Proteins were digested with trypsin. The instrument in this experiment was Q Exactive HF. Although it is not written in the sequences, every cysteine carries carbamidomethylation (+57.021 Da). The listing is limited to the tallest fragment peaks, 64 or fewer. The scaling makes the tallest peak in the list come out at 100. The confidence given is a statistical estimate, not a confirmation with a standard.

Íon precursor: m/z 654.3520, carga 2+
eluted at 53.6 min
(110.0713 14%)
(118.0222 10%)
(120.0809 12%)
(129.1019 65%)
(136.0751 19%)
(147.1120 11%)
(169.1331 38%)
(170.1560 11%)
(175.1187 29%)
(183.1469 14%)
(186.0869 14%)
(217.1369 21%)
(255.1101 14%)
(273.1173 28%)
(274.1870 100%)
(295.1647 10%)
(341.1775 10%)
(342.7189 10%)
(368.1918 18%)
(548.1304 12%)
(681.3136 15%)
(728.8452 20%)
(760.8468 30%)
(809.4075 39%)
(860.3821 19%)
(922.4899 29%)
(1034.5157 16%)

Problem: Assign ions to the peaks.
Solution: 175.1187 -> y1, 274.1870 -> y2, 681.3136 -> y5, 809.4075 -> y6, 922.4899 -> y7, 186.0869 -> b2, 273.1173 -> b3, 1034.5157 -> b9, 255.1101 -> b3-H2O, 368.1918 -> b4-H2O, 136.0751 -> imm Y

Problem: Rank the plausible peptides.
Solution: ANSLIKEYDVR
Probability correct: 99%

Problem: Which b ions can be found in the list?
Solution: b2, b3 and b9.

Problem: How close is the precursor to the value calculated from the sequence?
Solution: The calculated m/z comes out at 654.3513, for an error of +1.0 ppm.